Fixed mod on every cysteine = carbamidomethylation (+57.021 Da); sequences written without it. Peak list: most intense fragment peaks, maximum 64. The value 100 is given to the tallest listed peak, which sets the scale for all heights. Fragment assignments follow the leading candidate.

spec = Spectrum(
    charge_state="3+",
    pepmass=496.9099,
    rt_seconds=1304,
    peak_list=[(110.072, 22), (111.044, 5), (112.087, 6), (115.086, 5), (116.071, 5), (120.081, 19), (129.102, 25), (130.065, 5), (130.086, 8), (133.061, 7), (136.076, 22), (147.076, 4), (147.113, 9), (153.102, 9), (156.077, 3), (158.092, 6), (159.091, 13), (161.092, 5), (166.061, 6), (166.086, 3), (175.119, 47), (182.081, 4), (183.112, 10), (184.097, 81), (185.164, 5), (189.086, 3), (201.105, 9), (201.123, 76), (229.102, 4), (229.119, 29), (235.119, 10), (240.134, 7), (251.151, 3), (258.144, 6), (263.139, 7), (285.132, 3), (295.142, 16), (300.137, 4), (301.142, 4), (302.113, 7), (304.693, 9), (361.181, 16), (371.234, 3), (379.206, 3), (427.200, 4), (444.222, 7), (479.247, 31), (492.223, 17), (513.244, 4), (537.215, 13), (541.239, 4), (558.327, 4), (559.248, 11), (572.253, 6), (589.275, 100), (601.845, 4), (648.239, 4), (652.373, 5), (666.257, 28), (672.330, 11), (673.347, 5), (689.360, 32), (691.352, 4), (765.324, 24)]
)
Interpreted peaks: 175.119 y1 +R, 361.181 y3 +AD, 492.223 y4 +M, 589.275 y5 +P, 295.142 y5++, 258.144 b2 +KE, 444.222 b3 +W, 559.248 b4 +D, 672.330 b5 +L, 158.092 y1-NH3, 572.253 y5-NH3, 240.134 b2-H2O, 427.200 b3-NH3, 541.239 b4-H2O, 300.137 internal-PMA, 112.087 R-NH3 immonium, 159.091 W immonium
First choice: KEWDLK[Succinyl]PMADR
Confidence: 0.99
Mods: succinylation on K6 | Mass error: +0.0 ppm | Intensity explained: 32% | Bond coverage: 8 of 10 | Organism: Mus musculus | Neutral mass: 1487.708 Da

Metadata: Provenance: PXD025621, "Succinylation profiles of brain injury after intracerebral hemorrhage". Sample: Mus musculus. The sample: strain: C57BL/6; material: brain tissue; treatment: sham (saline injection); time: 3 days after surgery; extract: succinyllysine-enriched peptides. Cleaved with trypsin. Instrument used: Q Exactive HF. Fragmentation used: HCD.